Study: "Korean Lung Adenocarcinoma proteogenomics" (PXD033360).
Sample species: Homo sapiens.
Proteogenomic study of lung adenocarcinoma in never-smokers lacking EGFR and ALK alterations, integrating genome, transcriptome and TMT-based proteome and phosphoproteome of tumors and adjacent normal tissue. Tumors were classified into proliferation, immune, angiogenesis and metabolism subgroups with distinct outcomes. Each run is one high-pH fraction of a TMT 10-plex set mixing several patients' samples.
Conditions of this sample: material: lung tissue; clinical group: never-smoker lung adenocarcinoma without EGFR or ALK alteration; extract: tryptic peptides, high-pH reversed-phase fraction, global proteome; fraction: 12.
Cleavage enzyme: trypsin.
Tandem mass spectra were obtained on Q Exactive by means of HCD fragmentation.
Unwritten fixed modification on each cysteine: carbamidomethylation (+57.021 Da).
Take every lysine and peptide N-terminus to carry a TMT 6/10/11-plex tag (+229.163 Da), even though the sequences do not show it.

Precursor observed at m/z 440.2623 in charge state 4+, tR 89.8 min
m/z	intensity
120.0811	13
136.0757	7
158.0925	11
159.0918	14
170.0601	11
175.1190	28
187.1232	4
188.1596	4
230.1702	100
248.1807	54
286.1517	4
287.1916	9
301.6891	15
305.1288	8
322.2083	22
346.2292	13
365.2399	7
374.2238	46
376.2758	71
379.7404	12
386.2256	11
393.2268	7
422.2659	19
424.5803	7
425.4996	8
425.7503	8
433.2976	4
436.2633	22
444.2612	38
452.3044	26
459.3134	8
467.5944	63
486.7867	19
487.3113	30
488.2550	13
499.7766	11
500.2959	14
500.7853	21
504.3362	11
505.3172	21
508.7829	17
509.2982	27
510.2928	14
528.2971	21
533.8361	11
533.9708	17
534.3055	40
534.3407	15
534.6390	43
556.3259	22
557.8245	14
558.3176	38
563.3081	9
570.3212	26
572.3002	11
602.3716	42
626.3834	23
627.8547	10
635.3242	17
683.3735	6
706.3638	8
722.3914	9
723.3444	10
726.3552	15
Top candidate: GSLRVEERPEK (99%)
Mods: only the fixed ones
Mass error: -0.0 ppm
Intensity explained: 49%
Bond coverage: 10 of 10
Protein: Leucine-rich repeat flightless-interacting protein 1 (LRRFIP1, Q32MZ4)
Neutral mass: 1757.020 Da
Residues whose order the peaks leave open: none
Interpreted peaks:
tag ion: 230.1702
internal-ER: 286.1517
b(1)+: 287.1916
y(3)++: 301.6891
b(4)++: 322.2083
a(2)+: 346.2292
b(2)+: 374.2238
y(1)+: 376.2758
y(4)++: 379.7404
b(8)+++: 386.2256
y(8)+++: 424.5803
b(6)++: 436.2633
y(5)++: 444.2612
a(3)+: 459.3134
b(3)+: 487.3113
y(6)-H2O++: 499.7766
b(7)++: 500.7853
y(2)+: 505.3172
y(6)++: 508.7829
y(7)++: 558.3176
b(8)-NH3++: 570.3212
y(3)+: 602.3716
b(4)-NH3+: 626.3834
y(8)-NH3++: 627.8547
b(10)-NH3++: 683.3735